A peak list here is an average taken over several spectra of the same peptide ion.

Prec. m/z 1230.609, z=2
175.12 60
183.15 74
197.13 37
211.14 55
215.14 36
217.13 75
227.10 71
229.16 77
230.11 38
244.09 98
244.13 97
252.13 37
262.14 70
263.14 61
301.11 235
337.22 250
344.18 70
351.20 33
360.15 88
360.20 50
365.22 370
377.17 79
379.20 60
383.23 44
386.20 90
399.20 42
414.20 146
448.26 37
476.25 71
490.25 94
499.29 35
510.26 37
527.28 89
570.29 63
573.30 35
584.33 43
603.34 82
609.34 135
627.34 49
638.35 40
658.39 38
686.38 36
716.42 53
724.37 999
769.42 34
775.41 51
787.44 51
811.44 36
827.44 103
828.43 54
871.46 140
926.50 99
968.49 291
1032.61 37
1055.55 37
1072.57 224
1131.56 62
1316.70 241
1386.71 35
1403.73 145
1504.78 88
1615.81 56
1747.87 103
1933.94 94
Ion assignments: 262.14 y2, 377.17 y3, 490.25 y4, 603.34 y5, 716.42 y6, 1072.57 y9, 1316.70 y11, 1403.73 y12, 1504.78 y13, 1747.87 y15, 1933.94 y16, 244.09 b2, 301.11 b3, 414.20 b4, 527.28 b5, 244.13 y2-18, 1055.55 y9-17, 1615.81 y14-17, 510.26 b5-17, 386.20 a4, 499.29 a5
ID: DQGLLWDQTSPFPMQLLLDDK [very high, 99%]
Chemical formula: C111H170N26O35S
Monoisotopic mass: 2459.2043 Da

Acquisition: The sample derives from Escherichia coli. The fragments were produced by HCD.